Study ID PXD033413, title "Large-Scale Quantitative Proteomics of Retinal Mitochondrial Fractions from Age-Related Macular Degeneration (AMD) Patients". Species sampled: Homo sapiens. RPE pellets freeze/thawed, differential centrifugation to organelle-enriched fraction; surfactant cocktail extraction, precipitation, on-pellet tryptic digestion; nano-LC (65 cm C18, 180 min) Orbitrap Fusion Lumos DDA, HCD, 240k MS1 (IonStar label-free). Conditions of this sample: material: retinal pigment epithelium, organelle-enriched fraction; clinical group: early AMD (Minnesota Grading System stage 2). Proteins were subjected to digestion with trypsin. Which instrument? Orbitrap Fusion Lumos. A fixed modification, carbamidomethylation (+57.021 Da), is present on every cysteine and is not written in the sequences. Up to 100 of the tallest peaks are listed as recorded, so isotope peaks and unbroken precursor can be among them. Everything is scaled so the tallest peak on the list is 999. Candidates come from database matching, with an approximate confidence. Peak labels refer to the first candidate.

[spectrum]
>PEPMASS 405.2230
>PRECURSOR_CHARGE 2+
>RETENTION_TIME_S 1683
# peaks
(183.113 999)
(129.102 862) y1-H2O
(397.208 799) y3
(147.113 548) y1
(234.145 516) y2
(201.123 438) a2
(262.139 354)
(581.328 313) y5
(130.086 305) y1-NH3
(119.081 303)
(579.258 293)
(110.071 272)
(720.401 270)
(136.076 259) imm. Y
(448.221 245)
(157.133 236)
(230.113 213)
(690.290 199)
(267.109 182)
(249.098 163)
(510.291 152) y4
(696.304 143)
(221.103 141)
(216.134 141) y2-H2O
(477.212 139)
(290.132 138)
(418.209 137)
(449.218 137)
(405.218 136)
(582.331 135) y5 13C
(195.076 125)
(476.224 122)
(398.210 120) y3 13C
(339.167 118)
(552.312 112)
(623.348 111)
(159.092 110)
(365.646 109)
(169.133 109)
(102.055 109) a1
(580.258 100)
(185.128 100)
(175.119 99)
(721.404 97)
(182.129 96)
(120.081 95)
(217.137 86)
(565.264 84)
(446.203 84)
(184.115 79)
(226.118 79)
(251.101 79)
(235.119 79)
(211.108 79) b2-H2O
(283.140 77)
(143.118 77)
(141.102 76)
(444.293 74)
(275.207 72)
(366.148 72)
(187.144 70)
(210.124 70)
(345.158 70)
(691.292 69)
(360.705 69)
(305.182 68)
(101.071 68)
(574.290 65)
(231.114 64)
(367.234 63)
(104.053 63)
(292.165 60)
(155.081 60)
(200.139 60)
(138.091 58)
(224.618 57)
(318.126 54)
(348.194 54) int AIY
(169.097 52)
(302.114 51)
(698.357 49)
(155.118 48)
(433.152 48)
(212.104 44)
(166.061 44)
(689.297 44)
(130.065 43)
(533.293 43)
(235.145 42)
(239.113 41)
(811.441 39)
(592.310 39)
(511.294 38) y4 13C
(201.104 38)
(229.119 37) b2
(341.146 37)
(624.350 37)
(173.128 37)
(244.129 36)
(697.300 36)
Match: EVAIYSK (confidence 98%)
Elemental formula: C37H60N8O12; Calculated mass: 808.4331 Da; Precursor mass error: -2.0 ppm; Explained intensity: 35%; Bond coverage: 5 of 6; Species: Homo sapiens; Measured neutral mass: 808.431 Da; Order not shown by the fragments: E1-V2